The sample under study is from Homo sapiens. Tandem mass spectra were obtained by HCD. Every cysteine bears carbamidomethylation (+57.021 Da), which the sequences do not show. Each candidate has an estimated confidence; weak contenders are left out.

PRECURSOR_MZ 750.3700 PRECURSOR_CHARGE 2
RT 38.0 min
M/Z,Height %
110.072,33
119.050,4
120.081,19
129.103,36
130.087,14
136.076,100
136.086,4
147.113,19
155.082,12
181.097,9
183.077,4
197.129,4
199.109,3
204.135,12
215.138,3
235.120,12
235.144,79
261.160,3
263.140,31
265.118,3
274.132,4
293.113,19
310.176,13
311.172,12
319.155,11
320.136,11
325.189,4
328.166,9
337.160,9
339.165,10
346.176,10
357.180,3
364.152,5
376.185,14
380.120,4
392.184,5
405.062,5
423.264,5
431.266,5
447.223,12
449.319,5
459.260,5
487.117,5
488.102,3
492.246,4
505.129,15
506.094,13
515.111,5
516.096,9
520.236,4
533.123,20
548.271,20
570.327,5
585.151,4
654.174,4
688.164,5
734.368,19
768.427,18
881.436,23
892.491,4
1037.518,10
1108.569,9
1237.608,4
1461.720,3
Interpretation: VYEAGVFSVTAGDGK [very strong, 99%]
Mods: none | Calculated mass: 1498.7304 Da | Precursor mass error: -3.3 ppm | Share of listed intensity explained: 60% | Bond coverage: 12 of 14 | Species: Homo sapiens | Order not fixed by the main ion series: V1-Y2, S8-V9
What each peak is: immonium Y = 136.076, a2 = 235.144, y1-H2O = 129.103, b2 = 263.140, y9 = 881.436, y6 = 548.271, YE internal = 293.113, y8 = 734.368, y1 = 147.113, immonium F = 120.081, y4 = 376.185, y1-NH3 = 130.087, y5 = 447.223, y2 = 204.135, y3 = 319.155, y11 = 1037.518, y12 = 1108.569, YEA internal = 364.152, b3 = 392.184, a5 = 492.246, b5 = 520.236, y13 = 1237.608, YE-CO internal = 265.118, EAGV internal = 357.180